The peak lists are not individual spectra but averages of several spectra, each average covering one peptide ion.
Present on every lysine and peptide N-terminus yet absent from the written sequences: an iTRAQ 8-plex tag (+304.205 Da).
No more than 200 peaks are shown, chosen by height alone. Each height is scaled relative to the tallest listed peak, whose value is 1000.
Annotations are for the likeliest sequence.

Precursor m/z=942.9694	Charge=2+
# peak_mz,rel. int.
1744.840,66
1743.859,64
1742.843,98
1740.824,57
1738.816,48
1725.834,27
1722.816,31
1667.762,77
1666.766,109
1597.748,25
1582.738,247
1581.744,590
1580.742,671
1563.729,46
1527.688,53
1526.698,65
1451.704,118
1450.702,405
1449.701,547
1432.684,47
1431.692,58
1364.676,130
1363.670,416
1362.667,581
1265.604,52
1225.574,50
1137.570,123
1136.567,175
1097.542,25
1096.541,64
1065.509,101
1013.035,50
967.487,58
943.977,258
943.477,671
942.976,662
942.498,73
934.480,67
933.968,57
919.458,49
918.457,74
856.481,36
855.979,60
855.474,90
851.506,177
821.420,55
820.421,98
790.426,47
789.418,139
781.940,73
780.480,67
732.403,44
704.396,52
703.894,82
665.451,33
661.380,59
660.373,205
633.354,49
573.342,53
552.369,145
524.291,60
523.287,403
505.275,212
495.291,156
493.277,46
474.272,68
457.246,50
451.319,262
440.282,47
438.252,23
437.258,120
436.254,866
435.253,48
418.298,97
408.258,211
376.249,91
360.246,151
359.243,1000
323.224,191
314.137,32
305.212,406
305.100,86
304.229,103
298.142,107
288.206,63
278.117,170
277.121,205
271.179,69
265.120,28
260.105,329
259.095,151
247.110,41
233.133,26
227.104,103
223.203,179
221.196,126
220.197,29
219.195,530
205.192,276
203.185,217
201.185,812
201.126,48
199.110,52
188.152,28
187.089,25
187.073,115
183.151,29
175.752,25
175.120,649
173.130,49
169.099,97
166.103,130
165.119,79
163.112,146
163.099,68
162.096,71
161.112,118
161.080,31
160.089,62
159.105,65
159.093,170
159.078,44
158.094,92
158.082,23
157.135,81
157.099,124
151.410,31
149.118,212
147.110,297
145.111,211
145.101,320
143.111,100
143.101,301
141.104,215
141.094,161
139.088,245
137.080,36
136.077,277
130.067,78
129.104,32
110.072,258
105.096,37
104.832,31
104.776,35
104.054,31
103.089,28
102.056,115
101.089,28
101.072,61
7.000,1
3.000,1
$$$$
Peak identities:
- 175.12: y1
- 288.21: y2
- 359.24: y3
- 474.27: y4
- 573.34: y5
- 660.37: y6
- 789.42: y7
- 918.46: y8
- 1065.51: y9
- 1136.57: y10
- 1265.60: y11
- 1362.67: y12
- 1449.70: y13
- 436.25: b1
- 523.29: b2
- 820.42: b5
- 967.49: b6
- 1096.54: b7
- 1225.57: b8
- 1526.70: b11
- 1597.75: b12
- 158.09: y1-NH3
- 271.18: y2-NH3
- 457.25: y4-NH3
- 1431.69: y13-H2O
- 505.28: b2-H2O
- 408.26: a1
- 495.29: a2
- 933.97: precursor-H2O++
- 942.98: precursor++
- 298.14: internal PEA
- 314.14: internal SPE
- 102.06: imm. E
- 104.05: imm. M
- 305.21: intact tag
- 360.25: y3 isotope
- 437.26: b1 isotope
- 524.29: b2 isotope
- 661.38: y6 isotope
- 790.43: y7 isotope
- 821.42: b5 isotope
- 919.46: y8 isotope
- 934.48: precursor-H2O++ isotope
- 943.48: precursor++ isotope
- 943.98: precursor++ 2nd isotope
- 1097.54: b7 isotope
- 1137.57: y10 isotope
- 1363.67: y12 isotope
- 1364.68: y12 2nd isotope
- 1432.68: y13-H2O isotope
- 1450.70: y13 isotope
- 1451.70: y13 2nd isotope
- 1527.69: b11 isotope
Proposed sequence: MSPEAFEESVDAIR
P(correct): 0.99
Mods: only the fixed ones | Share of listed intensity explained: 46% | Bonds covered: 13 of 13 | Protein match: Uncharacterized protein YecA (yecA, P0AD05) | Residues: 159-172 | Taxon: Escherichia coli

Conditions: The sample is from Escherichia coli. Fragmentation mode: HCD.